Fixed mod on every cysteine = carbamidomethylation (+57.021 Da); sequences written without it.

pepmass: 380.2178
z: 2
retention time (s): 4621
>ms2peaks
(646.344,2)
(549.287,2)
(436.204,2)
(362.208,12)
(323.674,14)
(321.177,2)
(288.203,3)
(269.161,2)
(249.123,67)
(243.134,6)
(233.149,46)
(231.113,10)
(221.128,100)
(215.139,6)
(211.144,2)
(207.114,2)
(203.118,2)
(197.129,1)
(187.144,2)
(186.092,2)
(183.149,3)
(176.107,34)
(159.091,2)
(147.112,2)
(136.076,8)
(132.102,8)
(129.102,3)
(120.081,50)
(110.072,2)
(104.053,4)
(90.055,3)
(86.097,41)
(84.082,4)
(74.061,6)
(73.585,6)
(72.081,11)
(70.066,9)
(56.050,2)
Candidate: LPIDSSK (fairly confident)
Intensity explained: 18%
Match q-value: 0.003
Protein's organism: Nematostella vectensis
Measured neutral mass: 758.421 Da
Peptide ends: one end was not made by the enzyme
Residues the ladder does not order: none
Annotated peaks: L/I immonium (86.097), y6++ (323.674), P immonium (70.066), K-NH3 immonium (84.082), y1-H2O (129.102), a2 (183.149), y6 (646.344), y4 (436.204), y5 (549.287), y1 (147.112), b2 (211.144), y3 (321.177)

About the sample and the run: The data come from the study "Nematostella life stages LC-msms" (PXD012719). Sample from Nematostella vectensis. Digestion of the proteins employed trypsin. Mass spectrometer: Q Exactive. Fragmentation method: HCD.